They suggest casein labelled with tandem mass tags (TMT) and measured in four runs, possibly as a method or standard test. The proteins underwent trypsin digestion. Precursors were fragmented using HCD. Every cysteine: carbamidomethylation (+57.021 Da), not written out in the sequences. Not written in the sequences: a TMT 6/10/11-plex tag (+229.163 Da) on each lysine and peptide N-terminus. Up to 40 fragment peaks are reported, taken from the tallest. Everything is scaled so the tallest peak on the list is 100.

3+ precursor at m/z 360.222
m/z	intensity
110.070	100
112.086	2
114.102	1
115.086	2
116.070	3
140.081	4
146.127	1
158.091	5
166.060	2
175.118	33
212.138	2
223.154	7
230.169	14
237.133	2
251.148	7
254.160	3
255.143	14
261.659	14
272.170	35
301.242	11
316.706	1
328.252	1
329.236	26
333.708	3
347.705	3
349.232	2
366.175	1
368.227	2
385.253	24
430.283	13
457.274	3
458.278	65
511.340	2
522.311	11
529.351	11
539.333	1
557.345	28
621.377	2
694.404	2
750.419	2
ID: VEVHLPR (0.99)
Chemical formula: C46[13C]4H84N13[15N]O12
Share of listed intensity explained: 94%
Cleavages seen: 6 of 6
Neutral mass: 1077.644 Da
Identified fragments:
ion	m/z
y1	175.118
y2	272.170
y3	385.253
y4	522.311
y4++	261.659
y5	621.377
y6	750.419
b1	329.236
b2	458.278
b3	557.345
b4	694.404
b4++	347.705
y1-NH3	158.091
y2-H2O	254.160
y2-NH3	255.143
y3-NH3	368.227
b3-H2O	539.333
a1	301.242
a2	430.283
a3	529.351
internal HL-CO	223.154
internal VH	237.133
internal HL	251.148
internal EVH	366.175
imm. H	110.070
imm. R-NH3	112.086
intact tag	230.169